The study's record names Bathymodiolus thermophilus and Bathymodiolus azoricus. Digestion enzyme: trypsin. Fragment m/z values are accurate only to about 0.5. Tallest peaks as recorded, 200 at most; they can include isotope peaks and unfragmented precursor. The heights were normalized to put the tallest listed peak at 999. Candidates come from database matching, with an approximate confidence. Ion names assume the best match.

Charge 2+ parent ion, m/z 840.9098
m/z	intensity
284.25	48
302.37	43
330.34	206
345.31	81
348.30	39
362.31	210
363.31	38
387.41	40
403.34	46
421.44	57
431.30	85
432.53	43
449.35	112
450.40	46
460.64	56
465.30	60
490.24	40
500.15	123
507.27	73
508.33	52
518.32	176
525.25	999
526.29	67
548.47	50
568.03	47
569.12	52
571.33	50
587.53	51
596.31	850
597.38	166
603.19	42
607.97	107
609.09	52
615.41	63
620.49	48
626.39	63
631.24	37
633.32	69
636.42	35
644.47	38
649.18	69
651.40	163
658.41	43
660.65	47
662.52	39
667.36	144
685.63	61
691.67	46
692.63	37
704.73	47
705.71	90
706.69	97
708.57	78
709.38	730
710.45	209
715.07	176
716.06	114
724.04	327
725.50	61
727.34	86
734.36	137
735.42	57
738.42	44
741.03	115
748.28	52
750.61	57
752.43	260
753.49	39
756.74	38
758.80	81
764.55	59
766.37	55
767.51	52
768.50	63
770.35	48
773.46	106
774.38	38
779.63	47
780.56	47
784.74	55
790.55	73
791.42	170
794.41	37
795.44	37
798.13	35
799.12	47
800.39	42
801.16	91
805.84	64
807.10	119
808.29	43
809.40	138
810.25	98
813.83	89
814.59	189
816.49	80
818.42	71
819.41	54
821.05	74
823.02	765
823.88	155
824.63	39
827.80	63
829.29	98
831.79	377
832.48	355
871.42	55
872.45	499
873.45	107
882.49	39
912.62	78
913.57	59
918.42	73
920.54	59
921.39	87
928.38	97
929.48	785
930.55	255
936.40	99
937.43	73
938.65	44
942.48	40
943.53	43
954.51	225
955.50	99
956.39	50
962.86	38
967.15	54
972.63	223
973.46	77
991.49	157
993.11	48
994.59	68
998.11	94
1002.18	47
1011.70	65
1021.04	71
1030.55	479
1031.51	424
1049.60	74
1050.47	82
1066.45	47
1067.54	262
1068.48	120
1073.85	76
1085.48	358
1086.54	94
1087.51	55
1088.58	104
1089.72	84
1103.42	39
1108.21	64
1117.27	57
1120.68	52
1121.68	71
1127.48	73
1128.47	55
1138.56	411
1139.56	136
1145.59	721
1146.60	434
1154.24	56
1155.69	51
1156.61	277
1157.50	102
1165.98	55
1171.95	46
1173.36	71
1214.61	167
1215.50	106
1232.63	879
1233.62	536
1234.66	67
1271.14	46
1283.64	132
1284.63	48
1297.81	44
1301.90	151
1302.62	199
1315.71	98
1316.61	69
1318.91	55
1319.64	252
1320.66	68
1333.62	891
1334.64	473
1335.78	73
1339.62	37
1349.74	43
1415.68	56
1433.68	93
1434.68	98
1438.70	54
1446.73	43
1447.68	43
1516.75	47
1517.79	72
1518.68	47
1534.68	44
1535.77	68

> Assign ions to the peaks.
362.31 (y3), 363.31 (y3+i), 431.30 (b4-H2O), 449.35 (b4), 450.40 (b4+i), 518.32 (b5-H2O), 525.25 (y4), 526.29 (y4+i), 596.31 (y5), 597.38 (y5+i), 633.32 (b6-H2O), 651.40 (b6), 667.36 (y12^2), 709.38 (y6), 710.45 (y6+i), 724.04 (y13^2), 734.36 (b7-H2O), 735.42 (b7-H2O+i), 752.43 (b7), 753.49 (b7+i), 791.42 (b8-H2O), 809.40 (b8), 831.79 (precursor-H2O^2), 872.45 (y7), 873.45 (y7+i), 929.48 (y8), 930.55 (y8+i), 954.51 (b9-H2O), 955.50 (b9-H2O+i), 1030.55 (y9), 1067.54 (b10-H2O), 1068.48 (b10-H2O+i), 1085.48 (b10), 1086.54 (b10+i), 1138.56 (b11-H2O), 1139.56 (b11-H2O+i), 1145.59 (y10), 1146.60 (y10+i), 1156.61 (b11), 1157.50 (b11+i), 1214.61 (y11-H2O), 1215.50 (y11-H2O+i), 1232.63 (y11), 1233.62 (y11+i), 1319.64 (b12), 1320.66 (b12+i), 1333.62 (y12), 1334.64 (y12+i), 1415.68 (b13-H2O), 1433.68 (b13), 1434.68 (b13+i), 1446.73 (y13), 1447.68 (y13+i), 1534.68 (b14)

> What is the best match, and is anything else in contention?
FSITSDTGYLAYNTK, probability 99%

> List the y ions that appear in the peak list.
y3, y4, y5, y6, y7, y8, y9, y10, y11, y12 and y13.

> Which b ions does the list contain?
b4, b6, b7, b8, b10, b11, b12, b13 and b14.

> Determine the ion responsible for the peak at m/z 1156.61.
The peak at m/z 1156.61 is b11: the first 11 residues (FSITSDTGYLA), charge 1+.